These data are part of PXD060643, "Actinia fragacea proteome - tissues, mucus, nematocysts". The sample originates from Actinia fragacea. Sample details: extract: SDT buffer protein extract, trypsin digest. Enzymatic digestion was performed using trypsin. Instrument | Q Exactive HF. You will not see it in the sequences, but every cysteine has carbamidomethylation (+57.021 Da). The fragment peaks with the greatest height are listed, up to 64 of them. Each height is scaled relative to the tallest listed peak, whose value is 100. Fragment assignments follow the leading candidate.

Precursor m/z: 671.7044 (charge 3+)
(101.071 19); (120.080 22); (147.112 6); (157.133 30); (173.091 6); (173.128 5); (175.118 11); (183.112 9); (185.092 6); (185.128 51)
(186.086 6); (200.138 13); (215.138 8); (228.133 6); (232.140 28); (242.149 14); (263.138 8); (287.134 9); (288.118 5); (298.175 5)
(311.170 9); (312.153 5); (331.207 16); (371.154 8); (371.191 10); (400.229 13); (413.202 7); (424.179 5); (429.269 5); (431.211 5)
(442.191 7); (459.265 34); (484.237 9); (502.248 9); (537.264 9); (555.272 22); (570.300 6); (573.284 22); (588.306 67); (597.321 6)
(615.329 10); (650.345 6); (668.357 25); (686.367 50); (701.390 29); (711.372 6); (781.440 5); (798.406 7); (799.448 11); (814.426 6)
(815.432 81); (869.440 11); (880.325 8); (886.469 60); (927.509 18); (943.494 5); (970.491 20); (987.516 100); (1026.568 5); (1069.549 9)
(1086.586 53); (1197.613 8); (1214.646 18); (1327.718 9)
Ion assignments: imm. Q = 101.071, a2 = 157.133, internal TA = 173.091, y1 = 175.118, b2 = 185.128, internal AN = 186.086, internal QV-CO = 200.138, internal TL = 215.138, internal QV = 228.133, y2 = 232.140, internal LQ = 242.149, internal TAN = 287.134, internal ADT = 288.118, y3 = 331.207, b4 = 371.191, internal TTLL = 429.269, internal DTTL = 431.211, y4 = 459.265, b6-H2O = 555.272, y5-H2O = 570.300, b6 = 573.284, y5 = 588.306, b7-H2O = 668.357, b7 = 686.367, y6 = 701.390, b8-H2O = 781.440, y7-NH3 = 798.406, b8 = 799.448, y7 = 815.432, y8-NH3 = 869.440, y8 = 886.469, b9 = 927.509, y9-NH3 = 970.491, y9 = 987.516, b10 = 1026.568, y10-NH3 = 1069.549, y10 = 1086.586, y11-NH3 = 1197.613, y11 = 1214.646, y12 = 1327.718
Suggested sequence: IAADTTLLQVTANLEQVGR - very strong
Modified residues: none; Calculated monoisotopic mass: 2012.0902 Da; Observed mass: 2012.091 Da; Order taken from the database: I1-A2, A3-D4